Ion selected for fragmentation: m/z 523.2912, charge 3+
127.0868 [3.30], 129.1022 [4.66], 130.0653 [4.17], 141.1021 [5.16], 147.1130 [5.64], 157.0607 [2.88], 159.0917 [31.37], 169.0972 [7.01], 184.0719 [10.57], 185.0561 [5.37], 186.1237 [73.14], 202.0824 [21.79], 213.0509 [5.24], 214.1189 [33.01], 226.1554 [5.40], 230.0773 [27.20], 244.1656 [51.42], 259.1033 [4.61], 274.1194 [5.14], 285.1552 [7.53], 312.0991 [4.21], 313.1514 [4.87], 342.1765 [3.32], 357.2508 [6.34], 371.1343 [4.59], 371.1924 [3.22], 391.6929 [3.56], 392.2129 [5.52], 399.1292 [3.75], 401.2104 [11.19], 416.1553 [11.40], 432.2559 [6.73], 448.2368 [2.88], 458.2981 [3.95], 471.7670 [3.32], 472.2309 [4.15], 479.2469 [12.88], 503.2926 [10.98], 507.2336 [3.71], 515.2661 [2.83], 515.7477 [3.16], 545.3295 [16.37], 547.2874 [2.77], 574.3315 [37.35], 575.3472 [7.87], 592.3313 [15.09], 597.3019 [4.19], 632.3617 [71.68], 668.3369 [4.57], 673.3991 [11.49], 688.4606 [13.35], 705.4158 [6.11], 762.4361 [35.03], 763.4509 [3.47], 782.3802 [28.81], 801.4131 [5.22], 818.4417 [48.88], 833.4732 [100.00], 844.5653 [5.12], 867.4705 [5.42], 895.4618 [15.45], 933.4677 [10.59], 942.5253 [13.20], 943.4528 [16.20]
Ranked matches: {"RPEVDANLVAASVAR": "strong"}
Modifications: none
Matched intensity: 14%
Bond coverage: 7 of 14
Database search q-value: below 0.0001
Stretches of unproven order: R1-D5, S12-R15
Interpreted peaks: 391.6929 b7++; 432.2559 y4; 448.2368 b8++; 503.2926 y5; 574.3315 y6; 597.3019 b5; 668.3369 b6; 673.3991 y7; 782.3802 b7; 867.4705 a8; 895.4618 b8
Further peaks fit a co-eluting peptide: NDWSSTLPK, charge 2, m/z 524.26; its peaks: 147.1130 y1; 230.0773 b2; 244.1656 y2; 357.2508 y3; 416.1553 b3; 458.2981 y4; 545.3295 y5; 632.3617 y6; 818.4417 y7; 933.4677 y8

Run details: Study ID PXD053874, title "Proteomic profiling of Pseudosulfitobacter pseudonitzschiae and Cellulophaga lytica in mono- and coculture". Species in the dataset: Cellulophaga lytica and Pseudosulfitobacter pseudonitzschiae. The sample: material: cells from agar colonies; medium: RMAR agar (1.2% agar). Digestion was done with trypsin. The mass spectrometer used was Orbitrap Exploris 480, with HCD as the fragmentation method.